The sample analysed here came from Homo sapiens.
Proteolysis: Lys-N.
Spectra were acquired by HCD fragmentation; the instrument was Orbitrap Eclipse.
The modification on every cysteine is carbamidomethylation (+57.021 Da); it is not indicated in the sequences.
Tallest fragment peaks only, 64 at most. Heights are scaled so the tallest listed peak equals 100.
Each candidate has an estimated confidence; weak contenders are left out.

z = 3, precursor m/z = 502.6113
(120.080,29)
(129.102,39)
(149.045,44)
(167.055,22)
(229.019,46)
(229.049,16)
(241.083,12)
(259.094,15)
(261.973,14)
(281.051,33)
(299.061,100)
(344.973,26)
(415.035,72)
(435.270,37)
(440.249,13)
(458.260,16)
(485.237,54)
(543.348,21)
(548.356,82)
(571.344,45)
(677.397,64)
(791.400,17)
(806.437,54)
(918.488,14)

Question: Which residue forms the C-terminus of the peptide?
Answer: L/I (leucine or isoleucine).

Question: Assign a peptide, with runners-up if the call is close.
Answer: KIESLEEEIRFL
How sure: 0.99

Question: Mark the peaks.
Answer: 435.270 is y3, 548.356 is y4, 677.397 is y5, 806.437 is y6, 458.260 is b4, 571.344 is b5, 440.249 is b4-H2O, 543.348 is a5, 120.080 is imm F

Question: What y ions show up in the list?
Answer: y3, y4, y5 and y6.

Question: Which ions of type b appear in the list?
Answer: b4 and b5.

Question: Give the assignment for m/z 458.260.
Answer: At m/z 458.260: b4, corresponding to the first 4 residues (KIES), charge 1+.

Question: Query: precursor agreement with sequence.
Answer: Calc. m/z 502.6118, error -1.1 ppm.